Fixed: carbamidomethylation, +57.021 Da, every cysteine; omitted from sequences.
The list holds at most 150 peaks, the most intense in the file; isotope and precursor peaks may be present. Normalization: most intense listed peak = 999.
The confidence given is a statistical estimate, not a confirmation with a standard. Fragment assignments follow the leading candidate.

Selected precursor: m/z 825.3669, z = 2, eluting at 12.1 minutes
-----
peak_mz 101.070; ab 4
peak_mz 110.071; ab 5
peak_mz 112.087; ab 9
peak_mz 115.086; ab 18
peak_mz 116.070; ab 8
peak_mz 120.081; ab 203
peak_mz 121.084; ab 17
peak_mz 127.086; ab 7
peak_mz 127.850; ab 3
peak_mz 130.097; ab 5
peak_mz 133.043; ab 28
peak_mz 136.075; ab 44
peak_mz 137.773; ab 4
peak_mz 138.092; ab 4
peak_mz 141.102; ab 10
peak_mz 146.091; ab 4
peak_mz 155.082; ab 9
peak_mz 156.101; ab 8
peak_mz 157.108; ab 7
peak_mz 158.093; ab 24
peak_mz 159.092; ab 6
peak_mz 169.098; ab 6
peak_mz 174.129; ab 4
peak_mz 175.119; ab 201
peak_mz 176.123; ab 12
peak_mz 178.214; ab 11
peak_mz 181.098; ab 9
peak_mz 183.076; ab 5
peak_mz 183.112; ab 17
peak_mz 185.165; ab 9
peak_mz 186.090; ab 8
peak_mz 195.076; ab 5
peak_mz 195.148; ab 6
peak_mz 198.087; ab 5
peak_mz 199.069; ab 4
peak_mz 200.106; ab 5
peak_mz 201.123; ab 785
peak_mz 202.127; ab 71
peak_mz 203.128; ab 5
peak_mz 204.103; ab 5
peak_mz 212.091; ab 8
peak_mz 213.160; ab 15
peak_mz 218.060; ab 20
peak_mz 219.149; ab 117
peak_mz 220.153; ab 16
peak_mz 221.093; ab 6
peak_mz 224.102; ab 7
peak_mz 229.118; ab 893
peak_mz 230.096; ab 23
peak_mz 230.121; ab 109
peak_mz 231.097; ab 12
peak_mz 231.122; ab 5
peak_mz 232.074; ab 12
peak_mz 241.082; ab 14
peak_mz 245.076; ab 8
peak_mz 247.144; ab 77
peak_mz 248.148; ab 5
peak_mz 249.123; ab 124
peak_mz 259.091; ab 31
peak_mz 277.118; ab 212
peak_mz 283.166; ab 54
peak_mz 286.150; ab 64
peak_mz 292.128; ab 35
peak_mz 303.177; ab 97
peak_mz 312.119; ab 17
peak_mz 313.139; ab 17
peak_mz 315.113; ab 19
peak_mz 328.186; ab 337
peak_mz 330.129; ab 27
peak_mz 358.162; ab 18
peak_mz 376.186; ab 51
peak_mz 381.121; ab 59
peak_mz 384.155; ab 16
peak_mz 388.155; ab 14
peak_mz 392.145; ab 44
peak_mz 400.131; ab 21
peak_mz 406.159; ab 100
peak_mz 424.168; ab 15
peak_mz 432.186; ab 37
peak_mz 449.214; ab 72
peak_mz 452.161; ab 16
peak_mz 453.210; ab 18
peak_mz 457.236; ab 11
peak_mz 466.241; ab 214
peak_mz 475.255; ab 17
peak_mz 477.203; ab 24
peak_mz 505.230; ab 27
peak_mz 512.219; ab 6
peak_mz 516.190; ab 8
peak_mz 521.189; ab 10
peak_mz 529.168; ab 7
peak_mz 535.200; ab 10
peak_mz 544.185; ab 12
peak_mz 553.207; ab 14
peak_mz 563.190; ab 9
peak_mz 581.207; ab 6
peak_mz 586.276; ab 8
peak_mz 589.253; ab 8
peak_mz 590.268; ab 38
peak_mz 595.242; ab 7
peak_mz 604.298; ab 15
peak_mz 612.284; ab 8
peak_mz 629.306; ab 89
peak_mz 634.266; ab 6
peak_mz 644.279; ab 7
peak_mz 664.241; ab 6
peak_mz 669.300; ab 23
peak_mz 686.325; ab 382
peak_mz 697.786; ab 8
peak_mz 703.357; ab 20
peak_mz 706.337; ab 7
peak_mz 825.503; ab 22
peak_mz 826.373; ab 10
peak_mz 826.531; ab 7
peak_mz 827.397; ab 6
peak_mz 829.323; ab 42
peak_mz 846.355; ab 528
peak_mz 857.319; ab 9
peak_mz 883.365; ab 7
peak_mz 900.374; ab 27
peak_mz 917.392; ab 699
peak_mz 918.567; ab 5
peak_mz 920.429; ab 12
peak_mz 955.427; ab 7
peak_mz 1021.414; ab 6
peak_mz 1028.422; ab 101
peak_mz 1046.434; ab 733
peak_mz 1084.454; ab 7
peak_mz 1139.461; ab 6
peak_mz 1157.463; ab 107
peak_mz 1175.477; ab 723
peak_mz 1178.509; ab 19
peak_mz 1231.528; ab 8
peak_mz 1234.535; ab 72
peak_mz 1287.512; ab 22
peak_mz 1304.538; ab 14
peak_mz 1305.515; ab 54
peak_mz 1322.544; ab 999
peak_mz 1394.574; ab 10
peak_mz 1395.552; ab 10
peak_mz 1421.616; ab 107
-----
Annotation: 175.119 y1 +R | 303.177 y2 +Q | 466.241 y3 +Y | 629.306 y4 +Y | 686.325 y5 +G | 846.355 y6 +C | 917.392 y7 +A | 1046.434 y8 +E | 1175.477 y9 +E | 1322.544 y10 +F | 1421.616 y11 +V | 229.118 b2 +DL | 328.186 b3 +V | 475.255 b4 +F | 604.298 b5 +E | 157.108 y1-H2O | 158.093 y1-NH3 | 286.150 y2-NH3 | 449.214 y3-NH3 | 669.300 y5-NH3 | 829.323 y6-NH3 | 900.374 y7-NH3 | 1028.422 y8-H2O | 1157.463 y9-H2O | 1304.538 y10-H2O | 1305.515 y10-NH3 | 201.123 a2 | 185.165 internal-LV-CO | 213.160 internal-LV | 218.060 internal-CG | 219.149 internal-VF-CO | 221.093 internal-GY | 231.097 internal-EE-CO | 232.074 internal-AC | 241.082 internal-EE-H2O | 247.144 internal-VF | 249.123 internal-FE-CO | 259.091 internal-EE | 277.118 internal-FE | 292.128 internal-YQ | 312.119 internal-EEA-H2O | 330.129 internal-EEA | 376.186 internal-VFE | 381.121 internal-CGY | 384.155 internal-GYY | 406.159 internal-FEE | 452.161 internal-ACGY | 505.230 internal-VFEE | 544.185 internal-CGYY | 101.070 imm(Q) | 112.087 imm(R-NH3) | 120.081 imm(F) | 133.043 imm(C(cam)) | 136.075 imm(Y) | 121.084 imm(F) iso1 | 176.123 y1 iso1 | 202.127 a2 iso1 | 203.128 a2 iso2 | 220.153 internal-VF-CO iso1 | 230.121 b2 iso1 | 231.122 b2 iso2 | 248.148 internal-VF iso1
Candidates, best first:
1) DLVFEEACGYYQR: high
Molecular formula: C73H104N18O24S | Calculated monoisotopic mass: 1648.7192 Da | Mass error: +0.1 ppm | Bond coverage: 11 of 12 | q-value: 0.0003 | Residues whose order the peaks leave open: D1-L2

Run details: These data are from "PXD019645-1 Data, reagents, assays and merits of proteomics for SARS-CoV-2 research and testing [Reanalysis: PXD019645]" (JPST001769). The digesting enzyme was trypsin. Which instrument? Orbitrap Fusion Lumos.